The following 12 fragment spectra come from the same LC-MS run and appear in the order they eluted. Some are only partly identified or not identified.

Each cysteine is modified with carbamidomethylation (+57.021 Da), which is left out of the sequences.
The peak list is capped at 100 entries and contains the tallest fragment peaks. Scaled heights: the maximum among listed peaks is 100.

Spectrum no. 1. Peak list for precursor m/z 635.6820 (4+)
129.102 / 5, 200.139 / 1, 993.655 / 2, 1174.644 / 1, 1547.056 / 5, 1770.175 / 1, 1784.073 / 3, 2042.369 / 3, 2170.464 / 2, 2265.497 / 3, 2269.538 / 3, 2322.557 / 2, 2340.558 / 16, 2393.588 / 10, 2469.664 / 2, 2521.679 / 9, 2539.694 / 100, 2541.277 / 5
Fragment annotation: 129.102 y(1)-H2O; 200.139 b(2); 993.655 b(10); 1547.056 y(14); 1770.175 b(17); 2042.369 y(19); 2170.464 y(20); 2265.497 b(22); 2269.538 y(21); 2340.558 y(22); 2393.588 b(23); 2539.694 precursor
Proposed peptide: AKAVKPKAAKPKVVKPKKAAPKKK, 0.90
Modified residues: none; Calculated mass: 2538.6941 Da; Intensity explained: 87%; Order not shown by the fragments: A1-K2, P6-K10, P11-K17, K18-K22

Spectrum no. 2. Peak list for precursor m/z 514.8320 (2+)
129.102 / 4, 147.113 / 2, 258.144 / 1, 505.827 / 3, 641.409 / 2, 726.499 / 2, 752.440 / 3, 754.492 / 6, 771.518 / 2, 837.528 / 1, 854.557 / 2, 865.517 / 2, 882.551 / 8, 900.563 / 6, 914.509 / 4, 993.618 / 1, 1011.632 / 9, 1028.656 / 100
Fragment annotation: 129.102 y(1)-H2O; 147.113 y(1); 258.144 y(2)-NH3; 505.827 precursor-H2O^2; 641.409 b(6); 726.499 a(7); 754.492 b(7); 854.557 a(8); 865.517 b(8)-NH3; 882.551 b(8); 1028.656 precursor
Proposed peptide: ATRKLALQK, 0.90; or KRKEVLQK, 0.05
The fragments do not clearly separate these candidates.
Modified residues: none; Calculated mass: 1027.6502 Da; Intensity explained: 84%; Order not shown by the fragments: A1-A6

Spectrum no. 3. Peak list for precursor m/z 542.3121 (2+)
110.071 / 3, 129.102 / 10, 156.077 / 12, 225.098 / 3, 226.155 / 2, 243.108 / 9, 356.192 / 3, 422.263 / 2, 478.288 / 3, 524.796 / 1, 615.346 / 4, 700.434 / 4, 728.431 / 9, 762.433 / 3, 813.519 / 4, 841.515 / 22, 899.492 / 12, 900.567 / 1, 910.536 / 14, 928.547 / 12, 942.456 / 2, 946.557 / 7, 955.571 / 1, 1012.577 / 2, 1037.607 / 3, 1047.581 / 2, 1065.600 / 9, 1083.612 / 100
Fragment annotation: 110.071 Imm-H; 156.077 y(1); 225.098 y(2)-H2O; 243.108 y(2); 356.192 y(3); 478.288 b(4); 615.346 b(5); 700.434 a(6); 728.431 b(6); 762.433 y(6); 813.519 a(7); 841.515 b(7); 899.492 y(7); 910.536 b(8)-H2O; 928.547 b(8); 1012.577 y(8); 1083.612 precursor
Proposed peptide: ALHRHILSH, 0.99
Modified residues: none; Calculated mass: 1082.6097 Da; Intensity explained: 84%; Order not shown by the fragments: none

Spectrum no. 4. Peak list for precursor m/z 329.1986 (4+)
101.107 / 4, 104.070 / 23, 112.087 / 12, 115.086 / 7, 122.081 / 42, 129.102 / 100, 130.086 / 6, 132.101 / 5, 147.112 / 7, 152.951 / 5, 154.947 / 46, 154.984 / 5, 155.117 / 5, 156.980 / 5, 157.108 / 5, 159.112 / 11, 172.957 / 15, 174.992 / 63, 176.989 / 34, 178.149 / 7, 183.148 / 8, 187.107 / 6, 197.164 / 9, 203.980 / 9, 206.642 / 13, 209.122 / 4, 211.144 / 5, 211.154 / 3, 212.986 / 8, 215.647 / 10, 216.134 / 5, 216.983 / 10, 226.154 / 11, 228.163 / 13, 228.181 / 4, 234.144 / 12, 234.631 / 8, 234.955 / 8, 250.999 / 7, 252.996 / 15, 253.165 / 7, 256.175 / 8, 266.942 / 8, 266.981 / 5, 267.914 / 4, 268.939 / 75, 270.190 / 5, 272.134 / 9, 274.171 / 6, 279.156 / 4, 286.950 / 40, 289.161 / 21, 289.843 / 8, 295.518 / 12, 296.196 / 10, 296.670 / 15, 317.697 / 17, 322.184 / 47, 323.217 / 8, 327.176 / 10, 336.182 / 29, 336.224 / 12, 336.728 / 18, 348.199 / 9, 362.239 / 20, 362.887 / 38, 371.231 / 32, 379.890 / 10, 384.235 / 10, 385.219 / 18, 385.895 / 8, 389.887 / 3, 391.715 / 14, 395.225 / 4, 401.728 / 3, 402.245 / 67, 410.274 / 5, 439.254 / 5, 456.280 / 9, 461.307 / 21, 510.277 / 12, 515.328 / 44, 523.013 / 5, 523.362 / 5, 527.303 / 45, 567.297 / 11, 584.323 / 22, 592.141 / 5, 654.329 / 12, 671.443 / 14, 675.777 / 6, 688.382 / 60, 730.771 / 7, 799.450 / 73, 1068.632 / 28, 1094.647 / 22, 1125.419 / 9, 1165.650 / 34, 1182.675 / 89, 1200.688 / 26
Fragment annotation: 101.107 Imm-K; 112.087 Imm-R-NH3; 132.101 y(1); 206.642 b(3)^2; 228.181 a(2); 256.175 b(2); 327.176 b(6)-H2O^2; 336.182 b(6)^2; 384.235 y(3)-H2O; 385.219 y(3)-NH3; 391.715 b(7)-NH3^2; 402.245 y(3); 510.277 b(4)-NH3; 515.328 y(4); 527.303 b(4); 567.297 b(5)-NH3; 584.323 b(5); 654.329 b(6)-NH3; 799.450 b(7); 1068.632 b(9); 1165.650 b(10)-NH3; 1182.675 b(10)
Proposed peptide: RVRDGSKIRNL, 0.99
Modified residues: none; Calculated mass: 1312.7688 Da; Intensity explained: 32%; Order not shown by the fragments: R1-V2

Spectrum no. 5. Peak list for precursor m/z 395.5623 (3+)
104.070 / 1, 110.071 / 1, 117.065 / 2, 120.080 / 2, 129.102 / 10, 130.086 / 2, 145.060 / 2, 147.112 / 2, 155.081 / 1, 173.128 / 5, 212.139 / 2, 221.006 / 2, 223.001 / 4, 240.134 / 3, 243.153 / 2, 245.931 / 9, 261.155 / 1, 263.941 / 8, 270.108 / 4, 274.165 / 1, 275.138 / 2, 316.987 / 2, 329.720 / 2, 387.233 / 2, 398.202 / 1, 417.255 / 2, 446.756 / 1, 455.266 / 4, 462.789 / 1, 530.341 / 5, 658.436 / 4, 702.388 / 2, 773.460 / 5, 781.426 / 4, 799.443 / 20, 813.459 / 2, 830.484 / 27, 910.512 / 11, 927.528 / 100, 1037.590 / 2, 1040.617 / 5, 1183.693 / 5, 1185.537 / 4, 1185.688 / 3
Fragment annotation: 117.065 a(2); 129.102 y(1)-H2O; 130.086 y(1)-NH3; 145.060 b(2); 147.112 y(1); 155.081 int PG; 240.134 b(3)-H2O; 261.155 y(2); 270.108 int PGD; 329.720 y(5)^2; 387.233 y(6)^2; 398.202 int PGDK; 417.255 y(3); 455.266 y(8)-H2O^2; 530.341 y(4); 658.436 y(5); 773.460 y(6); 813.459 y(7)-NH3; 830.484 y(7); 910.512 y(8)-NH3; 927.528 y(8); 1040.617 y(9)
Proposed peptide: GSLPGDKIRNK, 0.99
Modified residues: none; Calculated mass: 1183.6673 Da; Intensity explained: 71%; Order not shown by the fragments: G1-S2

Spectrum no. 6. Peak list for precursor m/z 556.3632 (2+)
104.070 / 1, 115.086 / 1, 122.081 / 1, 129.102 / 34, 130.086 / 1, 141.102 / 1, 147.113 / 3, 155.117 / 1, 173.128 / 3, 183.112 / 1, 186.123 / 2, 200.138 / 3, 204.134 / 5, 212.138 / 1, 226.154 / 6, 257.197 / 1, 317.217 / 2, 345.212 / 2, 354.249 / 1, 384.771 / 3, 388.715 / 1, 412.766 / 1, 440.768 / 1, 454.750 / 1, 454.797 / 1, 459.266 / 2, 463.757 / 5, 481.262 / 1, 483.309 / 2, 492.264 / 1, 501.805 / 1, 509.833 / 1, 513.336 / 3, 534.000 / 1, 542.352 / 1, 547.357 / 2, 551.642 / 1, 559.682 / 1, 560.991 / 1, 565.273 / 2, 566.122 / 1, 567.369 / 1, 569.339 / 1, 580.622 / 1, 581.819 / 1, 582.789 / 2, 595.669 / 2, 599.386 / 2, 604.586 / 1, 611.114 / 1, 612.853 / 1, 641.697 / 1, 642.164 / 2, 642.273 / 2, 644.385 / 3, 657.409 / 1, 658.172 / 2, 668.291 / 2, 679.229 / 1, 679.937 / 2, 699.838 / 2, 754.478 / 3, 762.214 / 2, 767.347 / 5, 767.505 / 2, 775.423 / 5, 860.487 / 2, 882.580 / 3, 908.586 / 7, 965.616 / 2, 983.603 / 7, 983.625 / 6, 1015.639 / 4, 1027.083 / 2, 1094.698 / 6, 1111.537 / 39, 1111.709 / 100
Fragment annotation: 129.102 y(1)-H2O; 130.086 y(1)-NH3; 147.113 y(1); 186.123 y(2)-H2O; 204.134 y(2); 212.138 b(2)-H2O; 317.217 y(3); 454.797 b(8)^2; 483.309 b(9)^2; 513.336 y(5); 547.357 precursor-H2O^2; 599.386 b(5); 754.478 y(7); 882.580 y(8); 908.586 b(8); 965.616 b(9); 983.625 y(9); 1111.709 precursor
Proposed peptide: KTKQLPVLGK, 0.90
Modified residues: none; Calculated mass: 1110.7125 Da; Intensity explained: 54%; Order not shown by the fragments: Q4-L5, P6-V7

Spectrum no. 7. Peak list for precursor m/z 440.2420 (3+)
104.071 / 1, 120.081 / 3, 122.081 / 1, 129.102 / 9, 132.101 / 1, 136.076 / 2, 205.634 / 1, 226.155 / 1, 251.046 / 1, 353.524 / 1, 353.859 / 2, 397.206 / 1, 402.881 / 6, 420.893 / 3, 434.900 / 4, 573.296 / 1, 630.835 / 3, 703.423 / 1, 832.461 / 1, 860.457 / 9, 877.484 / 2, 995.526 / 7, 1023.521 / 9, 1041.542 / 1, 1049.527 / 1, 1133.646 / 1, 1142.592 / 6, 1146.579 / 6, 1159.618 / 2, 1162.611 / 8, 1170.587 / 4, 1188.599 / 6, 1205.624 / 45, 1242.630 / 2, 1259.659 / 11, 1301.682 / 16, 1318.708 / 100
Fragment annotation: 120.081 Imm-F; 132.101 y(1); 136.076 Imm-Y; 205.634 b(3)^2; 573.296 y(9)-NH3^2; 860.457 b(7)-NH3; 877.484 b(7); 1023.521 b(8)-NH3; 1162.611 y(9); 1170.587 b(9)-NH3; 1318.708 precursor
Proposed peptide: RPRSSHRYFL, 0.90
Modified residues: none; Calculated mass: 1317.7054 Da; Intensity explained: 50%; Order not shown by the fragments: P2-R3, S4-R7, Y8-F9

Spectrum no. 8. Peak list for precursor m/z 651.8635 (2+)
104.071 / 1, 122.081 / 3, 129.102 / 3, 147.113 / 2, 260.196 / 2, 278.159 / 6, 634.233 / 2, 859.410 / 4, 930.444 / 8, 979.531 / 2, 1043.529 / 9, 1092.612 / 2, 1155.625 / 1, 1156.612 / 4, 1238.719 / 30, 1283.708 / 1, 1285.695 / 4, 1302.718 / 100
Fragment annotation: 129.102 y(1)-H2O; 147.113 y(1); 260.196 y(2); 859.410 b(7); 930.444 b(8); 979.531 b(9)-CH4SO; 1043.529 b(9); 1092.612 b(10)-CH4SO; 1156.612 b(10); 1302.718 precursor
Proposed peptide: RLM[+15.9949]EQQGALLK, 0.75; or SRAVPM[+15.9949]NSALIK, 0.10
The fragments do not clearly separate these candidates.

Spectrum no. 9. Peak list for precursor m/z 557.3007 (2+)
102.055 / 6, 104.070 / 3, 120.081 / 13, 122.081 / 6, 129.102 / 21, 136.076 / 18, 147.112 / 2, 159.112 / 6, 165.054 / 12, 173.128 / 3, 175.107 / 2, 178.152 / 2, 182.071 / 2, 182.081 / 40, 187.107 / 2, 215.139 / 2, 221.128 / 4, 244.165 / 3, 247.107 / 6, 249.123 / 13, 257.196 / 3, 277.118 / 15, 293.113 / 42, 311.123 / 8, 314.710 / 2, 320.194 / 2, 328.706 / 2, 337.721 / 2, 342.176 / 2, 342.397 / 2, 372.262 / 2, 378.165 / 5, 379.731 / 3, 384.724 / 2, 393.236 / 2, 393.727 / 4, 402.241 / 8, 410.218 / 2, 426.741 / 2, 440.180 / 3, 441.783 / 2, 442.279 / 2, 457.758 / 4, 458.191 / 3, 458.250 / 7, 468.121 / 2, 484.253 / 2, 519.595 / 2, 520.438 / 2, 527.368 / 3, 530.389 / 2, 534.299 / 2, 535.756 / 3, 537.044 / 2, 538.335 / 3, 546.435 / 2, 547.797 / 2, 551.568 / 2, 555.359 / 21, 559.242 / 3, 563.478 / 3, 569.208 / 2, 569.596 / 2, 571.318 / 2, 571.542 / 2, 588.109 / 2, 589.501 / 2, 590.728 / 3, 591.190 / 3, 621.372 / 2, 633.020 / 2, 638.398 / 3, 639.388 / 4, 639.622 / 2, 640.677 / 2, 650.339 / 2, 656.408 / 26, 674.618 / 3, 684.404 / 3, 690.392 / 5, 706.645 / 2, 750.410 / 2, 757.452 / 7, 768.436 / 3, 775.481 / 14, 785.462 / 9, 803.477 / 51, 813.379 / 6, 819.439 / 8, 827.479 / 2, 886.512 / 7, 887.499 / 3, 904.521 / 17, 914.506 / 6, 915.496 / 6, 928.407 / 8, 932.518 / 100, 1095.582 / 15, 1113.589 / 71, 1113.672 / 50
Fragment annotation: 102.055 Imm-E; 120.081 Imm-F; 136.076 Imm-Y; 182.081 y(1); 215.139 int IT; 221.128 int TF-CO; 249.123 int TF; 257.196 b(2); 277.118 int FE; 293.113 y(2)-H2O; 311.123 y(2); 320.194 b(6)-NH3^2; 328.706 b(6)^2; 378.165 int TFE; 393.236 b(7)-H2O^2; 393.727 b(7)-NH3^2; 402.241 b(7)^2; 440.180 y(3)-H2O; 442.279 b(4); 457.758 b(8)-H2O^2; 458.191 y(3); 458.250 b(8)-NH3^2; 527.368 a(5); 538.335 b(5)-NH3; 555.359 b(5); 559.242 y(4); 638.398 b(6)-H2O; 639.388 b(6)-NH3; 656.408 b(6); 775.481 a(7); 785.462 b(7)-H2O; 803.477 b(7); 904.521 a(8); 914.506 b(8)-H2O; 915.496 b(8)-NH3; 932.518 b(8); 1113.589 precursor
Proposed peptide: KKANITFEY, 0.99
Modified residues: none; Calculated mass: 1112.5866 Da; Intensity explained: 67%; Order not shown by the fragments: A3-N4

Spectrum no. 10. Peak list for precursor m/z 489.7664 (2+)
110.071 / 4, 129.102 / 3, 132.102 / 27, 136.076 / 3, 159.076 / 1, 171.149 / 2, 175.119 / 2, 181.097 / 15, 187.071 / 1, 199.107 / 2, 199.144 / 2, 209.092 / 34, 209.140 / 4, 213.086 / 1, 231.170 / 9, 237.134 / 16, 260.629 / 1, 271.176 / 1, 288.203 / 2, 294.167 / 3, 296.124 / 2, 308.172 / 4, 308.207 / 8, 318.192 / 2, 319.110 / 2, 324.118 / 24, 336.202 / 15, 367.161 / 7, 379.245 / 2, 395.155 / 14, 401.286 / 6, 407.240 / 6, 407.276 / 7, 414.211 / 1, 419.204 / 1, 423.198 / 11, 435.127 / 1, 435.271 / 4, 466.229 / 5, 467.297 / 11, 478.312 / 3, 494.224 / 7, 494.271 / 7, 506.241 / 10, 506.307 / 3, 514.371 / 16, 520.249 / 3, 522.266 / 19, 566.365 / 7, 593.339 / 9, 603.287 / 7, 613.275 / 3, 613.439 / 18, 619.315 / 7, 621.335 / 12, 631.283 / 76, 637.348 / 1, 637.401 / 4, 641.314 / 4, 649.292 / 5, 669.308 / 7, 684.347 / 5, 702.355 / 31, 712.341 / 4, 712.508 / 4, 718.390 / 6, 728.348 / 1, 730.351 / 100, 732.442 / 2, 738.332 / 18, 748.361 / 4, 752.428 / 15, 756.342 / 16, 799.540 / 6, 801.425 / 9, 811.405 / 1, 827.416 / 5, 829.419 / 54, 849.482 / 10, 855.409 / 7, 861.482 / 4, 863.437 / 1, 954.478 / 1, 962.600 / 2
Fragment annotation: 110.071 Imm-H; 132.102 y(1); 159.076 int DA-CO; 171.149 int VV-CO; 187.071 int DA; 199.107 a(2); 199.144 int VV; 209.092 b(2)-H2O; 209.140 int VH-CO; 213.086 int PD; 231.170 y(2); 237.134 int VH; 308.172 int AVH; 324.118 b(3)-H2O; 336.202 int VHV; 395.155 b(4)-H2O; 407.240 int AVHV; 423.198 int DAVH; 435.271 int VHVV; 467.297 y(4); 494.224 b(5)-H2O; 520.249 int PDAVH; 566.365 y(5); 619.315 int PDAVHV; 631.283 b(6)-H2O; 637.401 y(6); 649.292 b(6); 730.351 b(7)-H2O; 748.361 b(7); 752.428 y(7); 829.419 b(8)-H2O; 849.482 y(8)
Proposed peptide: EPDAVHVVL, 0.99
Modified residues: none; Calculated mass: 977.5182 Da; Intensity explained: 61%; Order not shown by the fragments: none
Further peaks fit a co-eluting peptide: RHPDYSVVLLLR/3 at m/z 489.95, with 175.119 y(1); 288.203 y(2); 294.167 b(2); 401.286 y(3); 514.371 y(4); 613.439 y(5); 669.308 b(5); 712.508 y(6); 756.342 b(6); 799.540 y(7); 855.409 b(7); 954.478 b(8); 962.600 y(8)

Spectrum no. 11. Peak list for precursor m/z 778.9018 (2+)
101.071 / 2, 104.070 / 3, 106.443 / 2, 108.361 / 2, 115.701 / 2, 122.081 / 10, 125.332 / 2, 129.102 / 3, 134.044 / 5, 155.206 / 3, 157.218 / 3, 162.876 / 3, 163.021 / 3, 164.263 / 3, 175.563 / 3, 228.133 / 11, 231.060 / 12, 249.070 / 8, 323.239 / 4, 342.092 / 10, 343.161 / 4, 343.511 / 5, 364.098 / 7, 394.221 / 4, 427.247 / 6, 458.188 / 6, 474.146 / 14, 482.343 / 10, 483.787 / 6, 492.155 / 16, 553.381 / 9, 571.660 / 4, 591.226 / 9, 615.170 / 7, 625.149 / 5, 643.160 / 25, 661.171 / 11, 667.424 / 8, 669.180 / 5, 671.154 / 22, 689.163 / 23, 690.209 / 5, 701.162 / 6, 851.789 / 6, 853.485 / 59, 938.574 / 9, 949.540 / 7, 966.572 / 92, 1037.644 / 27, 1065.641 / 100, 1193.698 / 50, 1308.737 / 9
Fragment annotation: 101.071 Imm-Q; 134.044 y(1); 228.133 int VQ; 231.060 y(2)-H2O; 249.070 y(2); 343.161 int VQD; 364.098 y(3); 427.247 b(8)^2; 458.188 int VQDD; 474.146 y(4)-H2O; 482.343 b(4); 483.787 b(9)^2; 492.155 y(4); 553.381 b(5); 591.226 y(5); 667.424 b(6); 853.485 b(8); 938.574 a(9); 949.540 b(9)-NH3; 966.572 b(9); 1037.644 a(10); 1065.641 b(10); 1193.698 b(11); 1308.737 b(12)
Proposed peptide: VRILANGEIVQDDD, 0.99
Modified residues: none; Calculated mass: 1555.7842 Da; Intensity explained: 72%; Order not shown by the fragments: V1-L4, G7-E8

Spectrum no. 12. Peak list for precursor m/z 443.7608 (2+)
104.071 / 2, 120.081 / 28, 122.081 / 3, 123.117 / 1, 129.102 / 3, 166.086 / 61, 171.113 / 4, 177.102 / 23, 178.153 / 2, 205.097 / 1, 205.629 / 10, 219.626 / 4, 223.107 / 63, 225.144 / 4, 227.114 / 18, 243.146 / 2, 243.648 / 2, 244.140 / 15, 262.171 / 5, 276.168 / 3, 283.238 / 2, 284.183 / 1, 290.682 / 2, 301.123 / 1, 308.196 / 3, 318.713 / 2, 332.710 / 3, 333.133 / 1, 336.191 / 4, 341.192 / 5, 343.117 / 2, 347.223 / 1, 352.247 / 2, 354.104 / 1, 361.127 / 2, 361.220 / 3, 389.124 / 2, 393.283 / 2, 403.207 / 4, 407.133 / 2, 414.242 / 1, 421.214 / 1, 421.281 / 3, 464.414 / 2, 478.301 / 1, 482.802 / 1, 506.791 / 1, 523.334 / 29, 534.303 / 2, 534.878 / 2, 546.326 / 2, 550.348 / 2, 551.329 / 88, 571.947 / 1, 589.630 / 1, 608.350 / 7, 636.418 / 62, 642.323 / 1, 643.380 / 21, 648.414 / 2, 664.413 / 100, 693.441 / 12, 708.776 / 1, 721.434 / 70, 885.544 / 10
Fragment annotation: 120.081 Imm-F; 166.086 y(1); 171.113 int LG; 205.097 y(2)-H2O; 219.626 b(4)^2; 223.107 y(2); 227.114 b(2)-NH3; 244.140 b(2); 276.168 b(5)^2; 308.196 int PPL; 332.710 b(6)^2; 336.191 y(3); 341.192 b(3); 361.220 b(7)^2; 421.214 b(4)-NH3; 421.281 int PPLL; 478.301 int PPLLG; 523.334 a(5); 534.303 b(5)-NH3; 546.326 y(5); 551.329 b(5); 636.418 a(6); 643.380 y(6); 664.413 b(6); 693.441 a(7); 721.434 b(7)
Proposed peptide: SRPPLLGF, 0.99
Modified residues: none; Calculated mass: 885.5072 Da; Intensity explained: 84%; Order not shown by the fragments: S1-R2

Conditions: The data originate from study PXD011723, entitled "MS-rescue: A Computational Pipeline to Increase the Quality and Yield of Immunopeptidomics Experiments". The biological material was derived from Homo sapiens. Immunopeptidomics of the Jurkat T-cell leukemia line, in which HLA class I peptides were isolated after cell lysis with different detergents at concentrations above or below their critical micelle concentration. The data serve to test a computational pipeline that refines peptide-spectrum assignment using the HLA allele binding specificities of the cell line. Detergent lysis, W6/32 anti-HLA class I immunoprecipitation, acid elution, reversed-phase prefractionation pooled into two fractions (odd/even), nano-UPLC-MS/MS on Orbitrap Fusion Lumos, unspecific cleavage, label-free. Which protease was used? None; the peptides were measured undigested. Source instrument: Orbitrap Fusion Lumos.